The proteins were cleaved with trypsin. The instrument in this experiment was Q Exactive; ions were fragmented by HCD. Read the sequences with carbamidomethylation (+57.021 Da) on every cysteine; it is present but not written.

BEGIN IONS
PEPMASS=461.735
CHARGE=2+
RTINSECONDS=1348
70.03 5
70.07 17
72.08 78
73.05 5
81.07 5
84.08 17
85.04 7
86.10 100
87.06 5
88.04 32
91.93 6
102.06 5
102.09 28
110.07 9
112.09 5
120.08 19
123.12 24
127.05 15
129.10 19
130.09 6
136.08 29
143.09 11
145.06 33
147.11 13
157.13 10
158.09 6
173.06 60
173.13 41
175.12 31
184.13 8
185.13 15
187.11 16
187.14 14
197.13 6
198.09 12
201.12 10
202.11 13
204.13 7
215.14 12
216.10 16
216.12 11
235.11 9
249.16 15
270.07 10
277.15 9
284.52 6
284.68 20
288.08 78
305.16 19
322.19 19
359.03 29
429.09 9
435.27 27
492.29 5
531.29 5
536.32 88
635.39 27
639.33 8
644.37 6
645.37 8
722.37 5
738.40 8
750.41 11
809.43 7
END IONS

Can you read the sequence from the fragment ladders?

From precursor m/z 461.735 and charge 2+, the neutral mass comes to 921.455 Da.

y series, reading in from the C-terminus, initial value water plus a proton (19.018):
y1 175.12: +156.10 = R
y2 322.19: +147.07 = F
y3 435.27: +113.08 = L/I
y4 536.32: +101.05 = T
y5 635.39: +99.07 = V
y6 750.41: +115.02 = D
MH+ exceeds the last y ion by 172.05, corresponding to a mass that would fit D + G

b ladder (N-terminus first), start = proton (1.007):
b2 173.06: +172.05 = a mass that would fit D + G
b3 288.08: +115.02 = D

So far the sequence reads <gap 172.05>DVTLFR, with masses in place of the unread parts. Each L may be isoleucine.

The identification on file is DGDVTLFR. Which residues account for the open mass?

172.05 Da is DG, whose residues add up to 172.048.
The peptide's calculated mass is 921.456 Da.

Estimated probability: 99%
Peak annotations: imm(V) = 72.08; imm(L/I) = 86.10; a1 = 88.04; imm(R-NH3) = 112.09; imm(F) = 120.08; a2 = 145.06; y1-NH3 = 158.09; b2 = 173.06; internal-VT-CO = 173.13; y1 = 175.12; internal-TL-CO = 187.14; internal-TL-H2O = 197.13; internal-VT = 201.12; internal-TL = 215.14; b3-H2O = 270.07; b3 = 288.08; y2-NH3 = 305.16; y2 = 322.19; y3 = 435.27; y4 = 536.32; y5 = 635.39; y6 = 750.41